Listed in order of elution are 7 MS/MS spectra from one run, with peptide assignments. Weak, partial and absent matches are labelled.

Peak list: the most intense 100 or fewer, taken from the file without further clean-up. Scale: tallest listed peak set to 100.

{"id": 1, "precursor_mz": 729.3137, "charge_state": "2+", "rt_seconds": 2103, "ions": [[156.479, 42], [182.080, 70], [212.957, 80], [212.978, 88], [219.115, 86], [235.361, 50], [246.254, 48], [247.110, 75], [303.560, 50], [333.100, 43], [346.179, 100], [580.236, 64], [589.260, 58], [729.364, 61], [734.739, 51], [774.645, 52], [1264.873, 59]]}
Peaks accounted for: 182.080 y1, 219.115 a2, 247.110 b2, 346.179 b3, 589.260 b5
Likeliest peptide: M(ox)VVNEGSDGGQSVY (fairly confident, 85%) / another sequence or form (doubtful, 15%)
Elemental formula: C59H92N16O25S; Mass error: -0.8 ppm; Matched intensity: 36%; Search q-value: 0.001; Order not fixed by the main ion series: M1-V2, N4-E5, G6-V13

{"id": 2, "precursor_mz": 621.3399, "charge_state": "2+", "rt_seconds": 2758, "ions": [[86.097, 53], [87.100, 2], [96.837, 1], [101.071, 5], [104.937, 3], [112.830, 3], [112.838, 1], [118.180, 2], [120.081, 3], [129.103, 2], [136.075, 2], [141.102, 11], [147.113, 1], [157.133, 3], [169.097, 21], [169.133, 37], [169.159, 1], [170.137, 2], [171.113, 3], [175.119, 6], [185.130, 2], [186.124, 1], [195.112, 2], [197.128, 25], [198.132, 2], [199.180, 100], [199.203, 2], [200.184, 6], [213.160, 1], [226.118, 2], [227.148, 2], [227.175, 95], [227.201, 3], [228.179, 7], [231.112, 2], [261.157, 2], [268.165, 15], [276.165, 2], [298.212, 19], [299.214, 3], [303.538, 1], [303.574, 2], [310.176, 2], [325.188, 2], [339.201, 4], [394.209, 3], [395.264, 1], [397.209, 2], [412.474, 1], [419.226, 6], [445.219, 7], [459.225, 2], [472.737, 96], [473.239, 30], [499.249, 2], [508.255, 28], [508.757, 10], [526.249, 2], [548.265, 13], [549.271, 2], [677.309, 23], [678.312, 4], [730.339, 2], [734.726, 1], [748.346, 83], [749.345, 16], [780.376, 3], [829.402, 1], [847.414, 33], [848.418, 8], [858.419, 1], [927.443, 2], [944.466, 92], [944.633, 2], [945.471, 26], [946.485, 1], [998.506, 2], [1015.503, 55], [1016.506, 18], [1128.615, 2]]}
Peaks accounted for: 86.097 imm(L/I), 87.100 imm(L/I)+i, 141.102 AP-CO internal, 157.133 IA-CO internal, 169.097 AP internal, 169.133 PV-CO internal, 170.137 PV-CO internal+i, 171.113 VA internal, 175.119 y1, 185.130 IA internal, 197.128 PV internal, 198.132 PV internal+i, 199.180 a2, 200.184 a2+i, 227.175 b2, 228.179 b2+i, 268.165 APV internal, 276.165 y2, 298.212 b3, 299.214 b3+i, 339.201 APVA internal, 395.264 b4, 397.209 PVAE internal, 419.226 y3, 472.737 y8^2, 473.239 y8^2+i, 499.249 y9-H2O^2, 508.255 y9^2, 508.757 y9^2+i, 526.249 PVAEE internal, 548.265 y4, 549.271 y4+i, 677.309 y5, 678.312 y5+i, 730.339 y6-H2O, 748.346 y6, 749.345 y6+i, 829.402 y7-H2O, 847.414 y7, 848.418 y7+i, 927.443 y8-NH3, 944.466 y8, 945.471 y8+i, 1015.503 y9, 1016.506 y9+i
Likeliest peptide: LIAPVAEEE(me)TR (fairly confident, 85%) / another sequence or form (doubtful, 15%)
Elemental formula: C54H92N14O19; Mass error: -0.9 ppm; Matched intensity: 93%; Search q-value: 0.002; Order not fixed by the main ion series: none

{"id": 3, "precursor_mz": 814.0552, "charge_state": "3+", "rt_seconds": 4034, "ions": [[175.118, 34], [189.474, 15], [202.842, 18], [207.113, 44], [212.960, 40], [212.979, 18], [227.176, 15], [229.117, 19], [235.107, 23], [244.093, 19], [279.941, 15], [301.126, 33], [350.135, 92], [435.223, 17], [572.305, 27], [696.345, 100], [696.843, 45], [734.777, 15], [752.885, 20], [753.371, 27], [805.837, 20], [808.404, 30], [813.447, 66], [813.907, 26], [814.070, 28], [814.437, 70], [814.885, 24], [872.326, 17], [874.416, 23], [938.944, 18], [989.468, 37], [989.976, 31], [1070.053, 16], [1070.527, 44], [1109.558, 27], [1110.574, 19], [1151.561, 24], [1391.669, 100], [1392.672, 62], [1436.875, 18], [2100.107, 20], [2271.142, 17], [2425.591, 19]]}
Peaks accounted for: -
Likeliest peptide: no confident match

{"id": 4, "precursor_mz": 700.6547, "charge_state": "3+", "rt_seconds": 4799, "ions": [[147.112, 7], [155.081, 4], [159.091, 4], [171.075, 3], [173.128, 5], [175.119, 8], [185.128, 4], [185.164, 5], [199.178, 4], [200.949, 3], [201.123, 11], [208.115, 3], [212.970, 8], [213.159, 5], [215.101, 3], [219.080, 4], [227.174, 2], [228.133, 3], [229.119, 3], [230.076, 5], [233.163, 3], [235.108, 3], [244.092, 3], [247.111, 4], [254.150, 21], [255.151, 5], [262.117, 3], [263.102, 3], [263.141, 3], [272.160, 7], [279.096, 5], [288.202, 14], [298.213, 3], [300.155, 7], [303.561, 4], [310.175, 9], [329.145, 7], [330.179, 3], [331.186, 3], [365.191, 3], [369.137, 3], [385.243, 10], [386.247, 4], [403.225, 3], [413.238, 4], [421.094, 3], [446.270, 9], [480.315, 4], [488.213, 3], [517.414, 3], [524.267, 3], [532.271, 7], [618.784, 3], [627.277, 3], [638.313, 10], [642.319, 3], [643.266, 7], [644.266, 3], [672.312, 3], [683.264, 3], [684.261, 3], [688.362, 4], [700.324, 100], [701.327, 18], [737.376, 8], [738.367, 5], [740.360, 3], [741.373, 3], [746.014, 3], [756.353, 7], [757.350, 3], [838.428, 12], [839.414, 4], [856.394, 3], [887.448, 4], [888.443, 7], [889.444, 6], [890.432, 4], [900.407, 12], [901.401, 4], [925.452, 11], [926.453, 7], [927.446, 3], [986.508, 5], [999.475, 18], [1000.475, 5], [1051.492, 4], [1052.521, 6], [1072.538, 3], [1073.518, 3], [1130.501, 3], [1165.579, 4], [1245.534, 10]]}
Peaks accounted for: 175.119 y1, 244.092 b2, 288.202 y2, 329.145 QEA internal, 369.137 VN(-nh3)DG internal, 403.225 y3, 532.271 y4, 643.266 b6, 644.266 b6+i, 688.362 y6, 756.353 b7, 757.350 b7+i, 856.394 y16-NH3^2, 900.407 y8, 999.475 y9, 1000.475 y9+i, 1130.501 y10, 1245.534 y11
Likeliest peptide: DQQEAALVDMVN(-nh3)DGVEDLR (leaning, 75%) / another sequence or form (doubtful, 25%)

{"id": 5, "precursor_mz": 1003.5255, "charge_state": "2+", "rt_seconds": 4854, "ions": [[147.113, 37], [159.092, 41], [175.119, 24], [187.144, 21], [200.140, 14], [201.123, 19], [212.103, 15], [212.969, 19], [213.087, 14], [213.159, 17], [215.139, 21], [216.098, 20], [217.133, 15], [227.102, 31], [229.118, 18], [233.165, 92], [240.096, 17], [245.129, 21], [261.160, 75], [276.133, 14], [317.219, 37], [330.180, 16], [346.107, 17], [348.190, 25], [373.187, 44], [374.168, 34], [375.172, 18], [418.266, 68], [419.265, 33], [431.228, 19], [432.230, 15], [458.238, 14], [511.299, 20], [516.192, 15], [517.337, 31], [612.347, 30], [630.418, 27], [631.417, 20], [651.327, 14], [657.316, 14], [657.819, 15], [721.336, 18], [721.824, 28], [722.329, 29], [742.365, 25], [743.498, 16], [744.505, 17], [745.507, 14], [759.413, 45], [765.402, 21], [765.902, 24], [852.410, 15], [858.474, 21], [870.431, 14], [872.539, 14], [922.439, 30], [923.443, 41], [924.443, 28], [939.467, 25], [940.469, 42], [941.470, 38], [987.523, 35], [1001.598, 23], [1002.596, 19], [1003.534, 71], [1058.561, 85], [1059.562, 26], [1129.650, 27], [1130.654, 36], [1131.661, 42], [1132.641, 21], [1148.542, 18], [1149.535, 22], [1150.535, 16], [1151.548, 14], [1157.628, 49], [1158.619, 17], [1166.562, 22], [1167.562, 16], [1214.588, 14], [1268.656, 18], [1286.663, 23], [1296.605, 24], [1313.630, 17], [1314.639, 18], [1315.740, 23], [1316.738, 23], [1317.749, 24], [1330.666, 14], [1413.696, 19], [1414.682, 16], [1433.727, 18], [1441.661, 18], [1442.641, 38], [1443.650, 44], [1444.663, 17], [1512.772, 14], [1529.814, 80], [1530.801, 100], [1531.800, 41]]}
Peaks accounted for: 147.113 y1, 233.165 a2, 261.160 b2, 317.219 y3, 330.180 b3-H2O, 348.190 b3, 373.187 QPF internal, 374.168 PFQ(deam) internal, 375.172 PFQ(deam) internal+i, 458.238 b4-H2O, 511.299 y5, 612.347 y6, 759.413 y7, 765.902 y14^2, 858.474 y8, 987.523 y9, 1058.561 y10, 1059.562 y10+i, 1148.542 b10, 1149.535 b10+i, 1150.535 b10+2i, 1151.548 b10+3i, 1157.628 y11, 1268.656 y12-H2O, 1286.663 y12, 1433.727 y13, 1512.772 y14-H2O, 1530.801 y14, 1531.800 y14+i
Likeliest peptide: FLSQPFQ(deam)VAEVFTGHLGK (leaning, 80%) / FLSQPFQVAEVFTGHLGK isolated at M+1 (doubtful, 15%)

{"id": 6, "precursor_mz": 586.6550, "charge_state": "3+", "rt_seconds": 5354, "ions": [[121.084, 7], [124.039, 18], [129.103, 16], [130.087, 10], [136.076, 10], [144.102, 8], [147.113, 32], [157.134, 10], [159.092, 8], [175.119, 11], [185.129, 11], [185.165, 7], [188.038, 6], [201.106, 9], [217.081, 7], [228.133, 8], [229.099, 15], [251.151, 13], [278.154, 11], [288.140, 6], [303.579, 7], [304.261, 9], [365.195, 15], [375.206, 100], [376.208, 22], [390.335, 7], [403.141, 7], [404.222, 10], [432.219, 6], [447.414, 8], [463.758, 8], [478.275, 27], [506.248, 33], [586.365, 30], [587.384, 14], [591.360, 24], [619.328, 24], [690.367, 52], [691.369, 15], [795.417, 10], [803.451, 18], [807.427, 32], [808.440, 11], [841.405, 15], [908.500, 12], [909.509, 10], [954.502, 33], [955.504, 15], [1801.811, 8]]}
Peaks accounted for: 129.103 y1-H2O, 130.087 y1-NH3, 147.113 y1, 157.134 LA-CO internal, 185.129 LA internal, 201.106 MP-CO internal, 217.081 TD internal, 228.133 NL internal, 229.099 MP internal, 251.151 b2, 278.154 y2, 365.195 b3, 375.206 y3, 376.208 y3+i, 404.222 b7^2, 478.275 b4, 506.248 y4, 591.360 b5, 619.328 y5, 690.367 y6, 691.369 y6+i, 803.451 y7, 807.427 b7, 954.502 b8, 955.504 b8+i
Likeliest peptide: IHNLITDFLALMPMK isolated at M+1 (confident, 99%)
Elemental formula: C81H133N19O20S2; Matched intensity: 70%; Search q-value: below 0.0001; Order not fixed by the main ion series: I1-H2, T6-D7

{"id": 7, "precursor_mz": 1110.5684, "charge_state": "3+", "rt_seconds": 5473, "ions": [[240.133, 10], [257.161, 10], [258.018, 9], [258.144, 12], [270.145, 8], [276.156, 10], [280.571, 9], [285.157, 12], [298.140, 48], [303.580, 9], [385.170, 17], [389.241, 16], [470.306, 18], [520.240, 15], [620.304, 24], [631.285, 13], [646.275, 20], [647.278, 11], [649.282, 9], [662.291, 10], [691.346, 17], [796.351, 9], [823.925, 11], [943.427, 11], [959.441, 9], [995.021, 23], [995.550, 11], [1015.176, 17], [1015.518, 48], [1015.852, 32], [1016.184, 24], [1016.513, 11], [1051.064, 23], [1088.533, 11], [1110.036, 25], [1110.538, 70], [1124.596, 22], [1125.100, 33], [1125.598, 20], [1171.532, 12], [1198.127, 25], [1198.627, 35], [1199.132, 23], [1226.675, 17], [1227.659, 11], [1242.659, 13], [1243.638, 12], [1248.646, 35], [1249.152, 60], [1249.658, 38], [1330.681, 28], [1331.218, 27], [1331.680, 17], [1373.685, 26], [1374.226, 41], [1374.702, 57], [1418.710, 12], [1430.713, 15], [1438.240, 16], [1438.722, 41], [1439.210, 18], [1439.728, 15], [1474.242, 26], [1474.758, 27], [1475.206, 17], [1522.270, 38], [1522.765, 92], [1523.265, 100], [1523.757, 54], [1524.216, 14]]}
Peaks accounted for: 257.161 a3, 258.144 y2-H2O, 276.156 y2, 285.157 b3, 298.140 PAE internal, 385.170 PAES internal, 389.241 y3, 620.304 y5, 649.282 PAESYT internal, 691.346 y6, 823.925 y14^2, 1015.176 y26^3, 1015.518 y26^3+i, 1015.852 y26^3+2i, 1016.184 y26^3+3i, 1051.064 y18^2, 1124.596 y19^2, 1125.100 y19^2+i, 1125.598 y19^2+2i, 1198.127 b21^2, 1198.627 b21^2+i, 1199.132 b21^2+2i, 1248.646 y21^2, 1249.152 y21^2+i, 1249.658 y21^2+2i, 1373.685 y23^2, 1374.226 b25-H2O^2, 1374.702 b25-NH3^2, 1418.710 y12, 1438.240 y24^2, 1522.270 y26^2, 1522.765 y26^2+i, 1523.265 y26^2+2i, 1523.757 y26^2+3i
Likeliest peptide: GNIPAESYTFFIDILLDTIRDEIAGC(pam)IEK isolated at M+2 (fairly confident, 90%)
Elemental formula: C150H235N35O48S; Matched intensity: 63%; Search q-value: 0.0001; Order not fixed by the main ion series: G1-I3, P4-A5, S7-Y8, T9-F10, I12-L15, L16-D17, T18-D21, E22-I23, G25-C26, E28-K29

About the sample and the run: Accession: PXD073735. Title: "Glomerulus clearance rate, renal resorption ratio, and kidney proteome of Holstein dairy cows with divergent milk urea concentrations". Taxon: Bos taurus. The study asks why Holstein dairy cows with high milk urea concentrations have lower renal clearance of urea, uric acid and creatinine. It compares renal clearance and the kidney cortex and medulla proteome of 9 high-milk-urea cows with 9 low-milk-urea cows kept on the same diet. The sample: strain: German Holstein; material: kidney cortex and medulla; medium: total mixed ration, 15% crude protein. Proteins were digested with trypsin. Instrument used: Q Exactive HF.